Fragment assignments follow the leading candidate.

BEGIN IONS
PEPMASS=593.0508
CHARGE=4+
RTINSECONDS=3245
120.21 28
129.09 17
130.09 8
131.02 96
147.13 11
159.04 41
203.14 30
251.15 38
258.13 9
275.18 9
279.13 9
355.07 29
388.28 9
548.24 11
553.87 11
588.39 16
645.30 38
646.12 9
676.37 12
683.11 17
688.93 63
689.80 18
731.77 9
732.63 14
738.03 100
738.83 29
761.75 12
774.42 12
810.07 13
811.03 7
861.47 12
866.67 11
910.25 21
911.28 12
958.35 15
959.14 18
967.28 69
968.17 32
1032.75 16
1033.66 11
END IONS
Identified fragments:
mz,ion
147.13,y1
275.18,y2
388.28,y3
251.15,y4++
588.39,y5
774.42,y6
861.47,y7
810.07,y13++
866.67,y14++
910.25,y15++
967.28,y16++
645.30,y16+++
1032.75,y17++
738.03,y18+++
761.75,y19+++
129.09,y1-H2O
258.13,y2-NH3
131.02,a2
688.93,y11++ or y17+++
120.21,imm F
Potential peptides: {"SAFMNSLNKEEKESWSLLQK": 0.99}
PTMs: none | Precursor mass error: +0.3 ppm | Explained intensity: 64% | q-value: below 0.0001 | Protein: E3 ubiquitin-protein ligase TRIM31 (Trim31, Q8R0K2)

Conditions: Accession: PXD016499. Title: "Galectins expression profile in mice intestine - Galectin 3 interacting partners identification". The origin of the sample is Mus musculus. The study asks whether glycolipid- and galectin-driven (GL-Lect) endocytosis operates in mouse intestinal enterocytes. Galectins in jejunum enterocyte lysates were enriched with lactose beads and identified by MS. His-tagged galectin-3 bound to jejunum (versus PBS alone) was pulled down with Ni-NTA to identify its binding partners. Sample details: strain: C57BL/6; material: jejunum enterocytes. Proteins were digested with trypsin. Frag. method: HCD. Fragment masses are of low resolution, good to about 0.5 m/z.